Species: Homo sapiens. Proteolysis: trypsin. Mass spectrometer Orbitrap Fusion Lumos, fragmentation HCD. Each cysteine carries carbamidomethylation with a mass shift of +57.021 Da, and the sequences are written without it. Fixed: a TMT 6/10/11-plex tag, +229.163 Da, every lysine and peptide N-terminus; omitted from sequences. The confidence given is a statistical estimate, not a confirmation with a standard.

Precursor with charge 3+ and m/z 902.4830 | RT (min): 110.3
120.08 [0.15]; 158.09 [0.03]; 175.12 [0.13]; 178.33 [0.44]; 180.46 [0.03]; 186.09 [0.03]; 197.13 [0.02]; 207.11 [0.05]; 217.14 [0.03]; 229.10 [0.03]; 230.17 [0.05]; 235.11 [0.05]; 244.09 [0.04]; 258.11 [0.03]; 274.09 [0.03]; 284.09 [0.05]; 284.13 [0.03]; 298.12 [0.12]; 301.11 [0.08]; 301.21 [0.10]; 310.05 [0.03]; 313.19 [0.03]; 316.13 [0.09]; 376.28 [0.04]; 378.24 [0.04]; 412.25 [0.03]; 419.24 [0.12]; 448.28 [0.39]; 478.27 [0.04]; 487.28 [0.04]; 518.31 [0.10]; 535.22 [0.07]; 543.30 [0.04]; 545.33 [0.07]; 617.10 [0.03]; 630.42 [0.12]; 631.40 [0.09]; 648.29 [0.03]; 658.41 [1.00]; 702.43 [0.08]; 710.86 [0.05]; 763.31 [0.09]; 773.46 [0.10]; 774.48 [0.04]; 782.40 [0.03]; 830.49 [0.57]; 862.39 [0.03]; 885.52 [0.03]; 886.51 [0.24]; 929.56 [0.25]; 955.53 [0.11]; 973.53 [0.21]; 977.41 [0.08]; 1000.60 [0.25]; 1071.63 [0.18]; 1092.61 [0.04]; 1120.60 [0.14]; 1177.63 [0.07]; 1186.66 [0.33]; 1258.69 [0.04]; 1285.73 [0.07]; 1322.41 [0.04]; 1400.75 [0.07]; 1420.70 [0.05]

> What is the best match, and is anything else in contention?
AFPLPMSFGQDVDAAVGAALVMLR
ID confidence: confident

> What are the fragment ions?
{"120.08": "imm(F)", "158.09": "y1-NH3", "175.12": "y1", "186.09": "int GQ", "207.11": "int SF-CO", "229.10": "int PM", "230.17": "intact tag", "235.11": "int SF", "244.09": "int QD", "258.11": "int DAA", "298.12": "int PMS-H2O", "301.11": "int GQD", "301.21": "b1", "313.19": "int GAAL", "316.13": "int PMS", "419.24": "y3", "448.28": "b2", "518.31": "y4", "545.33": "b3", "630.42": "a4", "631.40": "y5", "658.41": "b4", "702.43": "y6", "773.46": "y7", "830.49": "y8", "886.51": "b6", "929.56": "y9", "955.53": "b7-H2O", "973.53": "b7", "1000.60": "y10", "1071.63": "y11", "1092.61": "a8", "1120.60": "b8", "1177.63": "b9", "1186.66": "y12", "1285.73": "y13", "1400.75": "y14", "1420.70": "b11"}

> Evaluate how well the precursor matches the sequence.
The m/z calculates to 902.4834, so the error is -0.4 ppm.

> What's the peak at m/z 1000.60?
You are looking at y10 at m/z 1000.60, which corresponds to the last 10 residues (AVGAALVMLR), charge 1+.

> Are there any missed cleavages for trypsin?
Count: 0.